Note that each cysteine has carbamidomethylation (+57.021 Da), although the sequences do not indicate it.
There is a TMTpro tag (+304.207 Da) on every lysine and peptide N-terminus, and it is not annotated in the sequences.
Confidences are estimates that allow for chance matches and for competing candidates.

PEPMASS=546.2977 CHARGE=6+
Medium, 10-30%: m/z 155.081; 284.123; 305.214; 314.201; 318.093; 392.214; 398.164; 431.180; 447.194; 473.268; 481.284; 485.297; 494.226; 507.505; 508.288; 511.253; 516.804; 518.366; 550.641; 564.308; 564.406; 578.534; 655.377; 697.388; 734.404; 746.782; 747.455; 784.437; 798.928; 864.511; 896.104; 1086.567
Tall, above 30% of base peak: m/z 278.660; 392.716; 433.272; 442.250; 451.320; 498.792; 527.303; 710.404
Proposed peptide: HNVEVLGILSDDVETDTVAPGENLK
Estimated confidence: very strong, 99%
Mods: only the fixed ones
Chemical formula: C130[13C]14H236N32[15N]4O49
Calculated mass: 3271.7433 Da
Precursor mass error: -0.2 ppm
Bonds covered: 12 of 24
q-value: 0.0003
Taxon: Homo sapiens
Neutral mass: 3271.743 Da
Fragment annotation:
155.081,int(PG)
278.660,b2++
284.123,int(PGE)
305.214,tag ion
318.093,int(SDD)
392.716,b4++
398.164,int(PGEN)
442.250,b5++
451.320,y1
481.284,y6++
498.792,b6++
508.288,y7-NH3++
511.253,int(PGENL)
516.804,y7++
527.303,b7++
564.406,y2
655.377,b3
798.928,b12++
864.511,y5

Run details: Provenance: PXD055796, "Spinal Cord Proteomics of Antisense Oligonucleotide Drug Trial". Derived from Homo sapiens. Recorded for this sample: run type: fraction series; material: spinal cord tissue; extract: high-pH reversed-phase peptide fraction; fraction: 62. Protease: trypsin. Recorded with HCD fragmentation (instrument: Orbitrap Astral).